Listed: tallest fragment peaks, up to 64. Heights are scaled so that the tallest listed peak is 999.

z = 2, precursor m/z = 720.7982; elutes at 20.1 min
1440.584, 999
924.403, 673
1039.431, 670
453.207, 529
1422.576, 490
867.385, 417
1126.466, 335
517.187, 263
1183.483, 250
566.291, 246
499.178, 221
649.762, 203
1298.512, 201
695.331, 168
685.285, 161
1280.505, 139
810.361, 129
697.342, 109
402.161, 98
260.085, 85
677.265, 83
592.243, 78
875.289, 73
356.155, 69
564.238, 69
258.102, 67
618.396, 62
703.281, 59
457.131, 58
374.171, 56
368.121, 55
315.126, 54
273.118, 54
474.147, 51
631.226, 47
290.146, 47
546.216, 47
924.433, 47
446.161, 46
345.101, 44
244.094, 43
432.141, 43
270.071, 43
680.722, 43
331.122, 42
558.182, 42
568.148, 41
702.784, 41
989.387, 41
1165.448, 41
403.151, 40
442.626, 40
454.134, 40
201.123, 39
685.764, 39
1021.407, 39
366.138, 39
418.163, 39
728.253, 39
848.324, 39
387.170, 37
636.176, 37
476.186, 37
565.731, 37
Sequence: AADGSDGGDEIYDR (confidence 99%)
Modified residues: none; Calculated monoisotopic mass: 1439.5801 Da; Cleavages seen: 12 of 13; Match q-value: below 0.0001; Source protein: Glycosyltransferase family 1 protein (CCNA_03922, A0A0H3J1H3); Position in protein: 9-22; Organism: Caulobacter vibrioides
Matched peaks:
244.094  ADG internal
260.085  DGS internal
273.118  y2-NH3
290.146  y2
315.126  b4
331.122  ADGS internal
345.101  DGGD internal
402.161  b5
453.207  y3
499.178  b6-H2O
517.187  b6
566.291  y4
592.243  y11++
631.226  b8
649.762  y12++
685.285  y13++
695.331  y5
728.253  b9-H2O
810.361  y6
867.385  y7
875.289  b10
924.403  y8
1021.407  y9-H2O
1039.431  y9
1126.466  y10
1183.483  y11
1280.505  y12-H2O
1298.512  y12
1440.584  parent

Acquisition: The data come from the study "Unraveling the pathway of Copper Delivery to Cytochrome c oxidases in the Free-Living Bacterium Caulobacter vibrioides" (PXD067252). Sample organism: Caulobacter vibrioides NA1000. Sample details: strain: NA1000; material: whole cells. Proteolysis: trypsin. The spectra were recorded on timsTOF Pro.